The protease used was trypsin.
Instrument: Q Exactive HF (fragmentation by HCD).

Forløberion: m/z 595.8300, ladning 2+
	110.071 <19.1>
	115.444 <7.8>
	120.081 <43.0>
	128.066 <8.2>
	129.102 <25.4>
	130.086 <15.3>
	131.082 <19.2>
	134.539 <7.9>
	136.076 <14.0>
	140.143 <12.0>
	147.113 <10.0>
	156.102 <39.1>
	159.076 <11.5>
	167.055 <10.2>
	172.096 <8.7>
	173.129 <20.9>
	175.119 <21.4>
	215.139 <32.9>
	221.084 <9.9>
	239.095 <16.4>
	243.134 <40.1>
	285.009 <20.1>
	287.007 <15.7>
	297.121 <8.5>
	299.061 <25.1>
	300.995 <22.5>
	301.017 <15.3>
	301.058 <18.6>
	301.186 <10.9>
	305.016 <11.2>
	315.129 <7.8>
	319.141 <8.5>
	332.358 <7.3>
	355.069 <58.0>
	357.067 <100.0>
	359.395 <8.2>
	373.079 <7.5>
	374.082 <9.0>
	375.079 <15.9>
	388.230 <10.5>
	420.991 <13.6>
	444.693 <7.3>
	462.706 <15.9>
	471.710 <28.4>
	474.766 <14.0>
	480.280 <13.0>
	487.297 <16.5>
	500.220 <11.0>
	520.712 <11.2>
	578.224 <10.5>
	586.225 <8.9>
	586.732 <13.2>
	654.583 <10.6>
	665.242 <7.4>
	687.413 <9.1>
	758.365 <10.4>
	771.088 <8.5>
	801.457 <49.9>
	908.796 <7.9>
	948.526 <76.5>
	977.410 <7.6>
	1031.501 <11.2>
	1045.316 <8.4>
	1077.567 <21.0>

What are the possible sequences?
IEFGGK[Lactyl]VVNR
ID confidence: 0.90

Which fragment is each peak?
mz,ion
175.119,y1
388.230,y3
487.297,y4
687.413,y5
801.457,y7
948.526,y8
474.766,y8²⁺
1077.567,y9
243.134,b2
215.139,a2
120.081,Imm-F

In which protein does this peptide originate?
aldehyde dehydrogenase (NAD(+)) (LOC113204404, A0A6J1S810, Frankliniella occidentalis), residues 396 to 405.

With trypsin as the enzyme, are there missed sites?
The peptide contains none.

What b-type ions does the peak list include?
b2.

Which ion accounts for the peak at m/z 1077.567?
The peak at m/z 1077.567 is y9: the last 9 residues (EFGGKVVNR), charge 1+.